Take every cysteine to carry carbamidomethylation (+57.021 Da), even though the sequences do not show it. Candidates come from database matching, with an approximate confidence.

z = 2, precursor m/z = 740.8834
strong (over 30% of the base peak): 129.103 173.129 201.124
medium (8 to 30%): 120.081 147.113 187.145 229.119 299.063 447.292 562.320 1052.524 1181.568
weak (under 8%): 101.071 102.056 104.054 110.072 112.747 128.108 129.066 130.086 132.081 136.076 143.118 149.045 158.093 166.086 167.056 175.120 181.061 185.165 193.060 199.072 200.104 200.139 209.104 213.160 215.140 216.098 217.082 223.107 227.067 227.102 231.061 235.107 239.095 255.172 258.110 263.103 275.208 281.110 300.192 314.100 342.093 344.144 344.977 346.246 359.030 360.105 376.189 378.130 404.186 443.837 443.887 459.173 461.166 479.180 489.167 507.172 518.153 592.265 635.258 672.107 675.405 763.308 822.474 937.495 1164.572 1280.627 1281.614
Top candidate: SLVEDDFIDTAKK (very high, 99%)
Precursor mass error: +4.4 ppm
Share of listed intensity explained: 76%
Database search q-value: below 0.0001
Identified fragments: 173.129 is a_2; 201.124 is b_2; 129.103 is y_1-H2O; 120.081 is imm. F; 447.292 is y_4; 1181.568 is y_10; 1052.524 is y_9; 229.119 is int VE; 562.320 is y_5; 147.113 is y_1; 275.208 is y_2; 937.495 is y_8; 346.246 is y_3; 130.086 is y_1-NH3; 102.056 is imm. E; 200.139 is int AK; 300.192 is b_3; 360.105 is int EDD; 185.165 is int LV-CO; 378.130 is int DDF; 822.474 is y_7; 1280.627 is y_11; 675.405 is y_6; 507.172 is int EDDF; 344.144 is int VED; 342.093 is int EDD-H2O; 376.189 is int DFI; 217.082 is int DT; 199.072 is int DT-H2O; 263.103 is int DF; 459.173 is int VEDD; 235.107 is int DF-CO; 231.061 is int DD; 213.160 is int LV

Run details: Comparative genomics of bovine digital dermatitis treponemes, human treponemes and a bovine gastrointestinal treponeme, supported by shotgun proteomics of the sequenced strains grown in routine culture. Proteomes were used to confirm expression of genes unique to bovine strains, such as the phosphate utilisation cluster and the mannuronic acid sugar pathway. Conditions of this sample: material: cell pellet. The peptides come from proteins digested with trypsin. The instrument was Q Exactive.